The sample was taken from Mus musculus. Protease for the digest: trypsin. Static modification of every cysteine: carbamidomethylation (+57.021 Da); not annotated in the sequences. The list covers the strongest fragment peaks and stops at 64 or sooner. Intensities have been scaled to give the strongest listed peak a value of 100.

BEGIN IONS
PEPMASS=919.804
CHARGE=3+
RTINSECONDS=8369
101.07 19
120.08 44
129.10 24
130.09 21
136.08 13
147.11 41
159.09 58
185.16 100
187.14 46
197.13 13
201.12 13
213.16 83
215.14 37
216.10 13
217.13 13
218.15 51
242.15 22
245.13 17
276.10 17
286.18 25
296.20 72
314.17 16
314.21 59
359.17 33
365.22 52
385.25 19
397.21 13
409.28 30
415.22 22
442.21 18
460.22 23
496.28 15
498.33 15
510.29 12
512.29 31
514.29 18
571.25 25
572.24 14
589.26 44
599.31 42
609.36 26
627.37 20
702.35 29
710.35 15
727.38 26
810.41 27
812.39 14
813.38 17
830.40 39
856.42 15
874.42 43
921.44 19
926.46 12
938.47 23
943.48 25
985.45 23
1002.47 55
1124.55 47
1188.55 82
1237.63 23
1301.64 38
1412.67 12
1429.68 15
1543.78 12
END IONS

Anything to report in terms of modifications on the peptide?
Yes (oxidation on M17).

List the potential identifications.
1) IVTIAEPFNTELQLWQM(ox)QSFFAK (prob. 99%)

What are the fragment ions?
{"imm. Q": 101.07, "imm. F": 120.08, "y1-H2O": 129.10, "y1-NH3": 130.09, "y1": 147.11, "imm. W": 159.09, "a2": 185.16, "int TI-CO": 187.14, "int TI-H2O": 197.13, "y2-NH3": 201.12, "b2": 213.16, "int TI": 215.14, "int NT": 216.10, "int PF-CO": 217.13, "y2": 218.15, "int LQ": 242.15, "int PF": 245.13, "int QM(ox)": 276.10, "int TIA": 286.18, "b3-H2O": 296.20, "int IAE": 314.17, "b3": 314.21, "int PFN": 359.17, "y3": 365.22, "int VTIA": 385.25, "b4-H2O": 409.28, "int TIAE": 415.22, "int PFNT": 460.22, "b5": 498.33, "y4": 512.29, "int PFNTE": 589.26, "y5": 599.31, "b6-H2O": 609.36, "b6": 627.37, "int PFNTEL": 702.35, "y6-NH3": 710.35, "y6": 727.38, "y7-CH4SO": 810.41, "y7": 874.42, "y8-CH4SO": 938.47, "y8-NH3": 985.45, "y8": 1002.47, "y9-CH4SO": 1124.55, "y9": 1188.55, "y10": 1301.64, "y11-NH3": 1412.67, "y11": 1429.68}

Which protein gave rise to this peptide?
Glutamyl aminopeptidase (Enpep, P16406), residues 883 to 905.

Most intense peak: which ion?
Ion a2 is the peak at m/z 185.16: the first 2 residues (IV), charge 1+, minus CO.

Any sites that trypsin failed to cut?
No missed cleavages.

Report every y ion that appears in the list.
y1, y2, y3, y4, y5, y6, y7, y8, y9, y10 and y11.